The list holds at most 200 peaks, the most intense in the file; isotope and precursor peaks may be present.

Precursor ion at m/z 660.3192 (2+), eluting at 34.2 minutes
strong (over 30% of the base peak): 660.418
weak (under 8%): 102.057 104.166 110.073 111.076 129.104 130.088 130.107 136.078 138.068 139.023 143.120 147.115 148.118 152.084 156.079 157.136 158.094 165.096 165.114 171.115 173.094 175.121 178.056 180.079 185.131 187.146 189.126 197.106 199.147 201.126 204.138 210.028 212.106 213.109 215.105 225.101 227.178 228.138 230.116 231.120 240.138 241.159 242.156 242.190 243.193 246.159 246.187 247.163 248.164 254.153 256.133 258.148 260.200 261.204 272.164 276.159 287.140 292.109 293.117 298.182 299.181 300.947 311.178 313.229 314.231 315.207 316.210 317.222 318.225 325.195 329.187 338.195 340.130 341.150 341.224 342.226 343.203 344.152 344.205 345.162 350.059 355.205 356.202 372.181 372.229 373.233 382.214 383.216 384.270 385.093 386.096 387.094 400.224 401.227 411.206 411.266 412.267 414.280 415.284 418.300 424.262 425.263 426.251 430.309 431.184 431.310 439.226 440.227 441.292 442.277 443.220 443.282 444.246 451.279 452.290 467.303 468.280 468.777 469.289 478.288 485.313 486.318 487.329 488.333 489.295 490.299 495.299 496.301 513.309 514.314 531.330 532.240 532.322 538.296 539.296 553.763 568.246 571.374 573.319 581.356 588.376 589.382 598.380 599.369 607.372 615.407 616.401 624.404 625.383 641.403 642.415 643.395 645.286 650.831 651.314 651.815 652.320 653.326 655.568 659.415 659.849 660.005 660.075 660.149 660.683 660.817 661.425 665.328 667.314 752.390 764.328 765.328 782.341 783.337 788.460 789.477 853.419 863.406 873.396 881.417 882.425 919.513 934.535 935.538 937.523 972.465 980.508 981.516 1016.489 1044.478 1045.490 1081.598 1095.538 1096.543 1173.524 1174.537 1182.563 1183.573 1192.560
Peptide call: HSDVEVDVYEK (99%)
PTMs: none
Mass error: +14.9 ppm
Intensity explained: 13%
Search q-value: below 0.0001
Neutral mass: 1318.624 Da
Labelled peaks: 102.057 -> E immonium | 110.073 -> H immonium | 111.076 -> H immonium 13C | 129.104 -> y1-H2O | 130.088 -> y1-NH3 | 130.107 -> y1-H2O 13C | 136.078 -> Y immonium | 147.115 -> y1 | 148.118 -> y1 13C | 197.106 -> a2 | 225.101 -> b2 | 258.148 -> y2-H2O | 276.159 -> y2 | 340.130 -> b3 | 344.152 -> int(DVE) | 431.184 -> int(SDVE) | 439.226 -> y3 | 440.227 -> y3 13C | 443.220 -> int(DVEV) | 538.296 -> y4 | 539.296 -> y4 13C | 568.246 -> b5 | 651.314 -> precursor-H2O++ | 651.815 -> precursor-H2O++ 13C | 652.320 -> precursor-H2O++ 13C2 | 653.326 -> y5 | 667.314 -> b6 | 752.390 -> y6 | 764.328 -> b7-H2O | 765.328 -> b7-H2O 13C | 782.341 -> b7 | 853.419 -> a8 | 863.406 -> b8-H2O | 881.417 -> b8 | 882.425 -> b8 13C | 980.508 -> y8 | 981.516 -> y8 13C | 1016.489 -> a9 | 1044.478 -> b9 | 1045.490 -> b9 13C | 1095.538 -> y9 | 1096.543 -> y9 13C | 1173.524 -> b10 | 1174.537 -> b10 13C | 1182.563 -> y10 | 1183.573 -> y10 13C

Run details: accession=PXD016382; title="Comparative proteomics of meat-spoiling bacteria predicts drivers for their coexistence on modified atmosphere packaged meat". The sample: material: bacterial cells; medium: meat simulation medium; time: exponential growth phase. Digestion protease: trypsin. Precursors were fragmented using HCD; instrument: Q Exactive HF-X.